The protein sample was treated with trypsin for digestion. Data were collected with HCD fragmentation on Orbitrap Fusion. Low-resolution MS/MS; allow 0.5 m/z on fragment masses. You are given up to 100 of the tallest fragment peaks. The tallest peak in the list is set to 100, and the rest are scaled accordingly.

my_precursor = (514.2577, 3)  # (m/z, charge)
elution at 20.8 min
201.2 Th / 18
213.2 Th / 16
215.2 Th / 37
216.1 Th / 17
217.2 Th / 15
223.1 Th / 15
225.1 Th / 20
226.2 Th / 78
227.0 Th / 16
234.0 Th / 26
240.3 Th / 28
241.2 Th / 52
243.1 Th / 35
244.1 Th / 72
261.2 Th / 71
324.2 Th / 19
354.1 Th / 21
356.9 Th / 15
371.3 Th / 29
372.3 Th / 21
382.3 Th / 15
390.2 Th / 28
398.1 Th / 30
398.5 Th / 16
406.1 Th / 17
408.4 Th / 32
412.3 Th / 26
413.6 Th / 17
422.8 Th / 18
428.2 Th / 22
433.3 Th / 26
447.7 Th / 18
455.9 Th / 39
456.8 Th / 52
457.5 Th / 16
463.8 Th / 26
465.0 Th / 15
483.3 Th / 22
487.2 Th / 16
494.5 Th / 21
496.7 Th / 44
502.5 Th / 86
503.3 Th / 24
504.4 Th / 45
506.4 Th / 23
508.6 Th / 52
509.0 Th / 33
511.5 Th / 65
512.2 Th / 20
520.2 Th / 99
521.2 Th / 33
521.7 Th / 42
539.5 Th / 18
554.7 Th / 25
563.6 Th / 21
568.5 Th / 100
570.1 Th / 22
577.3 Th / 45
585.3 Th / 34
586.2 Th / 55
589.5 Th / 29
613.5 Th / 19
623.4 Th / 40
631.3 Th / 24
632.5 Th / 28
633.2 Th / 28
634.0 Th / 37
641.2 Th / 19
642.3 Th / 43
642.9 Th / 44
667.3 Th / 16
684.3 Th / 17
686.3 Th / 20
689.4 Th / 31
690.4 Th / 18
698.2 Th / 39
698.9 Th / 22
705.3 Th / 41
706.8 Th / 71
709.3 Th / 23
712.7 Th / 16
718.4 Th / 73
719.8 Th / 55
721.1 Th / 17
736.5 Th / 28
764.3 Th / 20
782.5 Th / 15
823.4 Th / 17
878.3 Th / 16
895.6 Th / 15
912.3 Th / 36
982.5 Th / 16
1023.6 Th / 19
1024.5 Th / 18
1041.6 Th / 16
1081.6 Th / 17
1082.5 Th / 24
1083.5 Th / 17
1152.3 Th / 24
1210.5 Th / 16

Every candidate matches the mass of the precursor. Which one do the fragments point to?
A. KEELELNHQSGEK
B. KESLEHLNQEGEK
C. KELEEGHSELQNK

Option: C; peptide: KELEEGHSELQNK. b and y ions matched: 9 for A, 5 for B and 22 for C.

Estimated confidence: firm, 99%
Fragment matches:
mz,ion
261.2,y2
502.5,y4
631.3,y5
718.4,y6
428.2,y7^2+
912.3,y8
456.8,y8^2+
1041.6,y9
521.7,y9^2+
586.2,y10^2+
642.3,y11^2+
706.8,y12^2+
371.3,b3
686.3,b6
823.4,b7
412.3,b7^2+
455.9,b8^2+
520.2,b9^2+
641.2,b11^2+
698.2,b12^2+
483.3,b4-NH3
508.6,precursor-H2O^3+